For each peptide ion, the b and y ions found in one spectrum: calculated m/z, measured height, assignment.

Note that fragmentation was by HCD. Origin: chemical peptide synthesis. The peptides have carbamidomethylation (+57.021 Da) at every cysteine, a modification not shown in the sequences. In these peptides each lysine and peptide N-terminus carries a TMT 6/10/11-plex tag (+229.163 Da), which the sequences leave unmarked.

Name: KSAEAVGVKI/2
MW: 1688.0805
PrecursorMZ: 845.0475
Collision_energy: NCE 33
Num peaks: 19
489.360 519 y2
551.337 50 b7²⁺
587.428 390 b1
588.428 130 y3
600.871 90 b8²⁺
645.450 440 y4
674.460 110 b2
744.518 150 y5
745.497 140 b3
779.500 999 b9²⁺
815.555 250 y6
874.540 250 b4
944.598 90 y7
945.577 260 b5
1015.635 100 y8
1044.645 300 b6
1101.667 150 b7
1102.667 350 y9
1200.735 210 b8

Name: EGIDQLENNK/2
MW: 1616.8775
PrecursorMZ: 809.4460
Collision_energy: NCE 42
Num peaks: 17
359.213 539 b1
376.276 310 y1
416.234 629 b2
490.319 200 y2
529.318 220 b3
604.362 210 y3
644.345 999 b4
733.404 140 y4
772.404 350 b5
846.488 60 y5
885.488 100 b6
974.547 50 y6
1014.531 70 b7
1089.574 30 y7
1128.573 40 b8
1242.616 20 b9
1259.679 20 y9

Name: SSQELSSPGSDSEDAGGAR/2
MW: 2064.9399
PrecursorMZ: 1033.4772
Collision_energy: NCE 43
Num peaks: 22
175.119 270 y1
246.156 20 y2
303.178 20 y3
317.202 170 b1
360.199 100 y4
404.234 180 b2
431.236 999 y5
532.293 250 b3
546.263 120 y6
661.335 539 b4
675.306 30 y7
762.338 370 y8
774.419 220 b5
861.452 170 b6
877.365 20 y9
948.484 80 b7
964.397 20 y10
1021.418 20 y11
1118.471 130 y12
1205.503 40 y13
1292.535 40 y14
1405.619 20 y15

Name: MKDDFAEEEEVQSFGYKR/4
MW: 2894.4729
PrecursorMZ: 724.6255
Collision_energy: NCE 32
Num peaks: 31
175.119 70 y1
359.738 30 b2²⁺
361.211 20 b1
376.734 20 y4²⁺
417.251 430 b3²⁺
474.765 999 b4²⁺
493.785 30 y6²⁺
548.299 110 b5²⁺
557.814 40 y7²⁺
583.818 140 b6²⁺
607.348 200 y8²⁺
648.339 180 b7²⁺
671.869 100 y9²⁺
712.860 180 b8²⁺
736.391 90 y10²⁺
752.462 30 y4
777.382 200 b9²⁺
800.912 150 y11²⁺
841.903 400 b10²⁺
845.764 50 y17³⁺
865.433 120 y12²⁺
891.437 150 b11²⁺
900.952 120 y13²⁺
907.794 140 b17³⁺
955.466 30 b12²⁺
974.486 589 y14²⁺
986.562 40 y6
998.982 50 b13²⁺
1032.000 240 y15²⁺
1089.513 40 y16²⁺
1114.621 30 y7

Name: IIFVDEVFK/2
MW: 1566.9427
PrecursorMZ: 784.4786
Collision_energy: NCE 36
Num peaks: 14
343.254 919 b1
376.276 450 y1
456.338 689 b2
523.344 150 y2
603.407 709 b3
622.413 340 y3
702.475 380 b4
751.455 869 y4
817.502 529 b5
866.482 999 y5
946.545 170 b6
965.551 380 y6
1112.619 490 y7
1225.703 370 y8

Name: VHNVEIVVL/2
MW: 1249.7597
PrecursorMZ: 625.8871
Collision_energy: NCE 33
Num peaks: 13
231.170 60 y2
340.208 140 b4²⁺
404.729 999 b5²⁺
461.271 609 b6²⁺
461.771 300 y8²⁺
466.298 20 b2
510.806 70 b7²⁺
580.340 20 b3
679.409 20 b4
808.451 70 b5
921.536 40 b6
922.536 20 y8
1020.604 30 b7

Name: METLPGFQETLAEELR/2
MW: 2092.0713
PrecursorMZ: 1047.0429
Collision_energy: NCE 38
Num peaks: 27
175.119 340 y1
288.203 450 y2
361.211 400 b1
417.246 180 y3
490.253 719 b2
546.288 60 y4
591.301 999 b3
617.325 80 y5
618.317 10 y10²⁺
695.354 20 y12²⁺
704.385 609 b4
730.409 60 y6
801.438 20 b5
831.457 130 y7
858.459 70 b6
960.500 40 y8
1005.528 70 b7
1088.558 40 y9
1133.586 20 b8
1235.627 20 y10
1262.629 20 b9
1292.648 50 y11
1363.677 10 b10
1389.701 400 y12
1502.785 40 y13
1603.833 30 y14
1732.875 10 y15

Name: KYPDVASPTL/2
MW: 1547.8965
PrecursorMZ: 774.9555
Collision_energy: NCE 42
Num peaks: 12
132.102 111 y1
233.150 999 y2
330.202 777 y3
417.234 111 y4
531.323 777 b5²⁺
566.842 666 b6²⁺
587.428 888 b1
610.358 222 b7²⁺
750.491 333 b2
962.571 721 b4
1061.640 166 b5
1132.677 111 b6

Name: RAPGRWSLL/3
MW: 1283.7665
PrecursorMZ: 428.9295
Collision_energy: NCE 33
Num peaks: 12
132.102 999 y1
193.639 714 b1²⁺
229.158 285 b2²⁺
245.186 178 y2
384.246 285 b5²⁺
386.271 36 b1
414.740 36 y7²⁺
477.285 36 b6²⁺
520.801 214 b7²⁺
577.343 107 b8²⁺
828.473 321 y7
899.510 71 y8

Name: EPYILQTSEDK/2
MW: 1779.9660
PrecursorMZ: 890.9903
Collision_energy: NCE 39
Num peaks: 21
359.213 999 b1
376.276 739 y1
456.266 130 b2
491.303 190 y2
619.329 330 b3
620.345 140 y3
707.377 180 y4
711.888 20 y10²⁺
732.413 280 b4
808.425 280 y5
845.497 150 b5
936.484 160 y6
973.556 90 b6
1049.568 230 y7
1074.603 20 b7
1161.635 20 b8
1162.652 60 y8
1290.678 20 b9
1325.715 20 y9
1405.705 60 b10
1422.768 210 y10

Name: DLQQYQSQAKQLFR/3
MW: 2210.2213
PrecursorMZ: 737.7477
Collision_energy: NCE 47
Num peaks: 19
175.119 90 y1
322.187 40 y2
345.197 999 b1
435.271 30 y3
458.281 450 b2
496.316 10 y6²⁺
563.330 20 y4
586.340 500 b3
603.861 10 y8²⁺
714.398 320 b4
749.422 10 y10²⁺
877.462 80 b5
920.588 20 y5
991.625 20 y6
1005.520 20 b6
1119.684 10 y7
1206.716 20 y8
1334.774 20 y9
1497.838 10 y10

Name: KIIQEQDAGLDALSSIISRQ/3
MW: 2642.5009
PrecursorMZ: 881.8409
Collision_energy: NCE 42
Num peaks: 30
147.076 110 y1
294.218 280 b1²⁺
303.178 50 y2
350.760 270 b2²⁺
390.210 120 y3
407.302 320 b3²⁺
471.331 390 b4²⁺
503.294 100 y4
535.852 230 b5²⁺
587.428 330 b1
599.882 220 b6²⁺
616.378 50 y5
657.395 999 b7²⁺
692.914 180 b8²⁺
700.512 180 b2
703.410 130 y6
721.424 340 b9²⁺
790.442 300 y7
813.596 140 b3
835.480 210 b11²⁺
870.998 40 b12²⁺
903.526 130 y8
941.655 60 b4
974.563 450 y9
1070.697 70 b5
1089.590 200 y10
1202.674 50 y11
1259.695 150 y12
1313.783 50 b7
1330.733 170 y13

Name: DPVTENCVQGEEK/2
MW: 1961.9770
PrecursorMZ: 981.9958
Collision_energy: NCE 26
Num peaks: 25
345.197 999 b1
376.276 220 y1
442.250 20 b2
505.318 170 y2
541.318 180 b3
634.361 40 y3
642.366 90 b4
691.382 200 y4
711.840 20 y10²⁺
771.409 160 b5
809.901 260 y12²⁺
819.441 140 y5
885.452 60 b6
1045.482 60 b7
1078.540 70 y7
1144.551 80 b8
1192.583 140 y8
1272.609 80 b9
1321.625 70 y9
1329.631 10 b10
1422.673 120 y10
1458.673 60 b11
1521.742 10 y11
1587.716 50 b12
1618.794 310 y12